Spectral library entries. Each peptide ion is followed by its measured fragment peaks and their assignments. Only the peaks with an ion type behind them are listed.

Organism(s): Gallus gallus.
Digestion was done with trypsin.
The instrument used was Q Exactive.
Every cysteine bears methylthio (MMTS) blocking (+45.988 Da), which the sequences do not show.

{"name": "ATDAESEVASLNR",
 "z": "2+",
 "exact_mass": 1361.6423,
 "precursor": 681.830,
 "mz": [145.097, 155.081, 175.117, 189.089, 217.083, 228.133, 270.109, 288.120, 359.161, 417.162, 489.278, 560.316, 659.381, 788.425, 875.459, 986.489, 1004.500, 1075.537, 1190.567],
 "y": [23, 22, 40, 17, 31, 7, 32, 45, 14, 7, 28, 49, 48, 32, 100, 10, 49, 23, 31],
 "assignment": ["a2+", "b2-H2O+", "y1+", "TD-CO internal", "TD internal", "LN internal", "b3-H2O+", "b3+", "b4+", "TDAE internal", "y4+", "y5+", "y6+", "y7+", "y8+", "y9-H2O+", "y9+", "y10+", "y11+"]}
Confidence: secure, 99%

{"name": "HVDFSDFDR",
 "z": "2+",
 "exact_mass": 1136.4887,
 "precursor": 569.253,
 "mz": [110.072, 112.088, 120.081, 175.117, 209.140, 235.108, 237.135, 263.103, 273.121, 334.150, 352.162, 437.213, 786.343, 901.368, 1000.437],
 "y": [100, 4, 32, 39, 61, 4, 24, 4, 7, 5, 4, 15, 21, 47, 25],
 "assignment": ["imm H", "imm R-NH3", "imm F", "y1+", "a2+", "FS internal", "b2+", "DF internal", "y2-NH3+", "b3-H2O+", "b3+", "y3+", "y6+", "y7+", "y8+"]}
Confidence: secure, 99%

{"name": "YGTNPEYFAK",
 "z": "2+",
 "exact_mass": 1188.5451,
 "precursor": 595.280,
 "mz": [120.081, 130.085, 136.076, 147.112, 193.097, 218.151, 221.093, 322.140, 365.218, 377.685, 528.286, 537.234, 754.376, 1026.481],
 "y": [28, 15, 100, 46, 9, 10, 18, 5, 9, 9, 13, 5, 57, 12],
 "assignment": ["imm F", "y1-NH3+", "imm Y", "y1+", "a2+", "y2+", "b2+", "b3+", "y3+", "y6++", "y4+", "PEYF internal", "y6+", "y9+"]}
Confidence: secure, 99%